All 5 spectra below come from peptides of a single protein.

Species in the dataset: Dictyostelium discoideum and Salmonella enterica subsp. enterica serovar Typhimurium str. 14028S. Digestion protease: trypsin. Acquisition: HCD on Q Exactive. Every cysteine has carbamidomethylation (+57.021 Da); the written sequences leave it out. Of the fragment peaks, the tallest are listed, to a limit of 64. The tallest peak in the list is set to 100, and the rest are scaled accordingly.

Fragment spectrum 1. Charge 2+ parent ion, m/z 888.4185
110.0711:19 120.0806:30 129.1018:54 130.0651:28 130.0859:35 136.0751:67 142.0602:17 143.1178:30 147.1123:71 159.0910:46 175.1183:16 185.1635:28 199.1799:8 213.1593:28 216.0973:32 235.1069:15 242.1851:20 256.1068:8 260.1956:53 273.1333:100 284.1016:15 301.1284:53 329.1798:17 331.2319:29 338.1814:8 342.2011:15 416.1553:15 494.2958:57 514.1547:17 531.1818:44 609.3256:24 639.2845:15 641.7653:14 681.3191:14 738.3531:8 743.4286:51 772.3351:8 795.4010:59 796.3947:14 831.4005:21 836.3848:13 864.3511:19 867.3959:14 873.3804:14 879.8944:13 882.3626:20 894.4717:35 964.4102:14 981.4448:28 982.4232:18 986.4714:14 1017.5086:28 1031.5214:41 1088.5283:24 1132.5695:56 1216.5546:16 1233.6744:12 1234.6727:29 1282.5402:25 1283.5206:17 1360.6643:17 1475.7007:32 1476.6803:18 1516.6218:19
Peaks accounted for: 147.1123: y1 +K, 260.1956: y2 +L, 331.2319: y3 +A, 494.2958: y4 +Y, 609.3256: y5 +D, 795.4010: y6 +W, 894.4717: y7 +V, 1031.5214: y8 +H, 1132.5695: y9 +T, 1360.6643: y11 +DI, 1475.7007: y12 +D, 738.3531: y12(2+), 831.4005: y13(2+) +W, 301.1284: b2 +NW, 416.1553: b3 +D, 531.1818: b4 +D, 882.3626: b7 +ITH, 981.4448: b8 +V, 1282.5402: b10 +WD, 641.7653: b10(2+), 1516.6218: b12 +YA, 129.1018: y1-H2O, 130.0859: y1-NH3, 242.1851: y2-H2O, 284.1016: b2-NH3, 514.1547: b4-NH3, 864.3511: b7-H2O, 964.4102: b8-NH3, 273.1333: a2, 879.8944: parent-NH3(2+), 235.1069: internal YA, 338.1814: internal THV, 110.0711: imm. H, 136.0751: imm. Y, 159.0910: imm. W
Assignment: NWDDITHVWDYALK
Probability: 0.99

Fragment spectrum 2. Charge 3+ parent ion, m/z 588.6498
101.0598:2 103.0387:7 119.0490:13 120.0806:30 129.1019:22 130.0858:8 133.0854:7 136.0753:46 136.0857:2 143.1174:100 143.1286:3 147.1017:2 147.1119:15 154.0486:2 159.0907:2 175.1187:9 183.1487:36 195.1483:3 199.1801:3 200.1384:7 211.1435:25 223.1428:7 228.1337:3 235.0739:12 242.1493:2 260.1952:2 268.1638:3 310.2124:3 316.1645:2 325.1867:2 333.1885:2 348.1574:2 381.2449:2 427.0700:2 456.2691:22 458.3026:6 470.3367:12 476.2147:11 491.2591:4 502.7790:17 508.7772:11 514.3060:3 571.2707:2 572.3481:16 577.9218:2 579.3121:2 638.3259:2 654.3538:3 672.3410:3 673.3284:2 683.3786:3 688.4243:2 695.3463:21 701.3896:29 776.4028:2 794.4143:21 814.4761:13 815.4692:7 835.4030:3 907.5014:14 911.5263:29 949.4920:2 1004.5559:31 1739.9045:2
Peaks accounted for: 175.1187: y1 +R, 458.3026: y4 +GII, 572.3481: y5 +N, 701.3896: y6 +E, 814.4761: y7 +L, 911.5263: y8 +P, 456.2691: y8(2+), 235.0739: b2 +SM[Oxidation], 348.1574: b3 +L, 476.2147: b4 +Q, 683.3786: y6-H2O, 579.3121: y10-H2O(2+), 672.3410: b6-H2O, 835.4030: b7-H2O, 136.0753: imm. Y
Assignment: SM[Oxidation]LQITYPLENGIIR
Probability: 0.99

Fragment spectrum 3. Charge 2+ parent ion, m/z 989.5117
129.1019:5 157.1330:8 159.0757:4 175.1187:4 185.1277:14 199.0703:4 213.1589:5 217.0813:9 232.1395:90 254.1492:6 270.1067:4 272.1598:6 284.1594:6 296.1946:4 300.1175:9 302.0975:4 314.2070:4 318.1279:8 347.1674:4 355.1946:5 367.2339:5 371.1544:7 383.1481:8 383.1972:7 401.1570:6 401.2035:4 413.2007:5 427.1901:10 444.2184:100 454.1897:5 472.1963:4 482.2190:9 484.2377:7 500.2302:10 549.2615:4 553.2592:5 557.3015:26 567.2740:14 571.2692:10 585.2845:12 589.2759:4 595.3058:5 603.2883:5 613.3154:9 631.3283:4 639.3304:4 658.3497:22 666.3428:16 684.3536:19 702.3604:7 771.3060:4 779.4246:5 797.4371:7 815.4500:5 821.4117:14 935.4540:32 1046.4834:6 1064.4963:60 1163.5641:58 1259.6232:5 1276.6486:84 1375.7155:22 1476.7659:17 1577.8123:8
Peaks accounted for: 175.1187: y1 +R, 232.1395: y2 +G, 347.1674: y3 +D, 444.2184: y4 +P, 557.3015: y5 +L, 658.3497: y6 +T, 821.4117: y7 +Y, 935.4540: y8 +N, 1064.4963: y9 +E, 1163.5641: y10 +V, 1276.6486: y11 +L, 1375.7155: y12 +V, 1476.7659: y13 +T, 1577.8123: y14 +T, 185.1277: b2 +LA, 272.1598: b3 +S, 401.2035: b4 +E, 702.3604: b7 +TTV, 815.4500: b8 +L, 427.1901: y4-NH3, 1046.4834: y9-H2O, 1259.6232: y11-NH3, 254.1492: b3-H2O, 484.2377: b5-H2O, 585.2845: b6-H2O, 684.3536: b7-H2O, 797.4371: b8-H2O, 157.1330: a2, 159.0757: internal AS, 199.0703: internal SE-H2O, 213.1589: internal VL, 217.0813: internal SE, 270.1067: internal PDG, 296.1946: internal TVL-H2O, 300.1175: internal SET-H2O, 314.2070: internal TVL, 318.1279: internal SET
Assignment: LASETTVLVENYTLPDGR
Probability: 0.99

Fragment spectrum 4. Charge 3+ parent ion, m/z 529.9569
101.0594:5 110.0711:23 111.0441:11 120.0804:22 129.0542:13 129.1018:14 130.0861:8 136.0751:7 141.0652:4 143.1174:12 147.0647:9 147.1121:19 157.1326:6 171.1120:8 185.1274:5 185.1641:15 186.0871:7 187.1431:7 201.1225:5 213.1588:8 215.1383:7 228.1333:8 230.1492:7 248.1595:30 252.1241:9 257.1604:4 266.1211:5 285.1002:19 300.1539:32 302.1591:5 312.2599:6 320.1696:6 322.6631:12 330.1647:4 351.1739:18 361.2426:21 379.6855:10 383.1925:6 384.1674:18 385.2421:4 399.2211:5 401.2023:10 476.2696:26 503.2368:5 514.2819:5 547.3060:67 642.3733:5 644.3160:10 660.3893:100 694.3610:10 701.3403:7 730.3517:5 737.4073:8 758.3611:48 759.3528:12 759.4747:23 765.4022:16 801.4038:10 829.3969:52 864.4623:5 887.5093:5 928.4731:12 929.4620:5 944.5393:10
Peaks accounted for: 147.1121: y1 +K, 248.1595: y2 +T, 361.2426: y3 +L, 476.2696: y4 +D, 547.3060: y5 +A, 660.3893: y6 +L, 887.5093: y9 +GAV, 944.5393: y10 +G, 285.1002: b2 +HM[Oxidation], 384.1674: b3 +V, 266.1211: b4(2+) +F, 644.3160: b5 +L, 322.6631: b5(2+), 701.3403: b6 +G, 351.1739: b6(2+), 758.3611: b7 +G, 379.6855: b7(2+), 829.3969: b8 +A, 928.4731: b9 +V, 129.1018: y1-H2O, 130.0861: y1-NH3, 230.1492: y2-H2O, 642.3733: y6-H2O, 320.1696: b3-CH4SO, 694.3610: b7-CH4SO, 765.4022: b8-CH4SO, 864.4623: b9-CH4SO, 801.4038: a8, 143.1174: internal LG-CO, 157.1326: internal LA-CO, 171.1120: internal LG, 185.1274: internal LA, 185.1641: internal VL-CO, 186.0871: internal GGA, 187.1431: internal LT-CO, 213.1588: internal VL, 215.1383: internal LT, 228.1333: internal LGG, 300.1539: internal LAD, 330.1647: internal DLT, 399.2211: internal VLAD, 401.2023: internal ADLT, 110.0711: imm. H, 120.0804: imm. F
Assignment: HM[Oxidation]VFLGGAVLADLTK
Probability: 0.99

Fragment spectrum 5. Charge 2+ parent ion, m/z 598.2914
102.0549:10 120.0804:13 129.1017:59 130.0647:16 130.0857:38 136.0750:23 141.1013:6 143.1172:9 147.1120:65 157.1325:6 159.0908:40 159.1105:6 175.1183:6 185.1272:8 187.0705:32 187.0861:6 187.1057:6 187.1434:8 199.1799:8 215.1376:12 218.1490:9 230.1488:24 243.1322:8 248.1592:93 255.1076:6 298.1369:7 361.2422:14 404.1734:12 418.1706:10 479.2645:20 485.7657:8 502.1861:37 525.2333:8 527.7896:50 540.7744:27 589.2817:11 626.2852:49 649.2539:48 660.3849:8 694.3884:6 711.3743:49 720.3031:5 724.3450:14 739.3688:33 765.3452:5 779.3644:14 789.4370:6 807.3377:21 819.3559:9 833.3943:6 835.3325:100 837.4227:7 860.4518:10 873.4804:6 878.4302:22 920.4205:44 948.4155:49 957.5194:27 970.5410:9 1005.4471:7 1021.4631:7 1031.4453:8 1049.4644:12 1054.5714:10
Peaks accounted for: 147.1120: y1 +K, 248.1592: y2 +T, 361.2422: y3 +I, 694.3884: y5 +FW, 540.7744: y8(2+) +RDD, 502.1861: b4, 649.2539: b5 +F, 835.3325: b6 +W, 418.1706: b6(2+), 948.4155: b7 +I, 1049.4644: b8 +T, 525.2333: b8(2+), 129.1017: y1-H2O, 130.0857: y1-NH3, 230.1488: y2-H2O, 255.1076: b2-NH3, 1031.4453: b8-H2O, 807.3377: a6, 920.4205: a7, 1021.4631: a8, 589.2817: parent-H2O(2+), 187.1434: internal IT-CO, 215.1376: internal IT, 120.0804: imm. F, 159.0908: imm. W
Assignment: DRDDFWITK
Probability: 0.99

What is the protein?
Actin-related protein 2 (arpB, O96621, Dictyostelium discoideum).

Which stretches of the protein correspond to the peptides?
SMLQITYPLENGIIR (64-78), NWDDITHVWDYALK (79-92), LASETTVLVENYTLPDGR (231-248), HMVFLGGAVLADLTK (350-364), DRDDFWITK (365-373).

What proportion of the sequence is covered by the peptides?
18% coverage, from 71 of 392 residues.